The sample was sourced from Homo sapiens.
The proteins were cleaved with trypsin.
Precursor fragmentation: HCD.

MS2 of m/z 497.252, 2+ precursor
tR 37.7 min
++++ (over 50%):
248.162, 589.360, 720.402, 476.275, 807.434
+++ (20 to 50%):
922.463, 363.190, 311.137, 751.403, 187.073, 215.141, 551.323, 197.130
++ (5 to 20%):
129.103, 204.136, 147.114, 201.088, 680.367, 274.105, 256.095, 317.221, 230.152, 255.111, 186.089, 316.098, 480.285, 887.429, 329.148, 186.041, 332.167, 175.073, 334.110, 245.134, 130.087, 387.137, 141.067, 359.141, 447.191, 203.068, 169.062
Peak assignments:
  147.114 y1 +K
  248.162 y2 +T
  363.190 y3 +D
  476.275 y4 +L
  589.360 y5 +L
  720.402 y6 +M
  807.434 y7 +S
  922.463 y8 +N(deam)
  187.073 b2 +AN(deam)
  274.105 b3 +S
  129.103 y1-H2O
  130.087 y1-NH3
  230.152 y2-H2O
  169.062 b2-H2O
  256.095 b3-H2O
  387.137 b4-H2O
  175.073 N(deam)S-CO internal
  203.068 N(deam)S internal
  245.134 ML internal
  316.098 N(deam)SM-H2O internal
  332.167 SML internal
  334.110 N(deam)SM internal
  447.191 N(deam)SML internal
Best hit: AN(deam)SMLLDTK
Posterior probability: 99%
Molecular formula: C41H72N10O16S
Bonds covered: 8 of 8
Protein match: Tektin-2 (TEKT2, Q9UIF3)
Species: Homo sapiens
Residues the ladder does not order: none